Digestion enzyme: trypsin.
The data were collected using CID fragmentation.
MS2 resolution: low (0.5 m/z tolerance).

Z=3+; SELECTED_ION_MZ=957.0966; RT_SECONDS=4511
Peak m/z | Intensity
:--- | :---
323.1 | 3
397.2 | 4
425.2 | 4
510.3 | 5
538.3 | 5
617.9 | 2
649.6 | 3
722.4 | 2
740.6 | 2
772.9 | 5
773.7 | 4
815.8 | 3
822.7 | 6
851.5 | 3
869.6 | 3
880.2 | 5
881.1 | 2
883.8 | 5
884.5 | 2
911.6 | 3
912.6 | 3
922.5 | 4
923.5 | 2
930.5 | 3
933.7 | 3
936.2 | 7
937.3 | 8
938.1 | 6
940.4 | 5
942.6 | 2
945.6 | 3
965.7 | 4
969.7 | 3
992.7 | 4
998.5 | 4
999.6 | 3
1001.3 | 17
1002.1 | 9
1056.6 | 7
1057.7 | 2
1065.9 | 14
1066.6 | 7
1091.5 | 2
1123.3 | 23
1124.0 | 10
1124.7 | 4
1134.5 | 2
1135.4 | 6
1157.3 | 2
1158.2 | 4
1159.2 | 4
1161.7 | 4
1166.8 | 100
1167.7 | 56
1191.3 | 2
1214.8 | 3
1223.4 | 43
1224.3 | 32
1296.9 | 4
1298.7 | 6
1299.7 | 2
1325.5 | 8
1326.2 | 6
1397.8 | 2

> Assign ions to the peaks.
y(8) = 911.6; y(9) +S = 998.5; y(10) +Y = 1161.7; y(11) +H = 1298.7; y(13) 2+ +FV = 772.9; y(17) 2+ = 965.7; y(18) 2+ +A = 1001.3; y(19) 2+ +E = 1065.9; y(20) 2+ +D = 1123.3; y(21) 2+ +S = 1166.8; y(22) 2+ +I = 1223.4; b(4) = 425.2; b(5) +I = 538.3; b(9) = 940.4; b(13) = 1325.5; b(8)-H2O = 851.5; b(9)-H2O = 922.5; b(9)-H2O 13C = 923.5; y(9) 13C = 999.6; y(11) 13C = 1299.7

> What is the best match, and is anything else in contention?
GYGFISDEAGNDVFVHYSGLNM(ox)EGFK (confidence 0.99)

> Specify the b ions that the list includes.
b4, b5, b9 and b13.

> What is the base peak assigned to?
The peak at m/z 1166.8 is assigned to y(21) 2+, which represents the last 21 residues (SDEAGNDVFVHYSGLNMEGFK), charge 2+.

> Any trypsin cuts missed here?
None were missed.

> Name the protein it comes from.
Cold shock protein (Beta-ribbon, CspA family) (SAMN02745229_03043, A0A1M6AVD0, Butyrivibrio fibrisolvens), residues 14 to 39.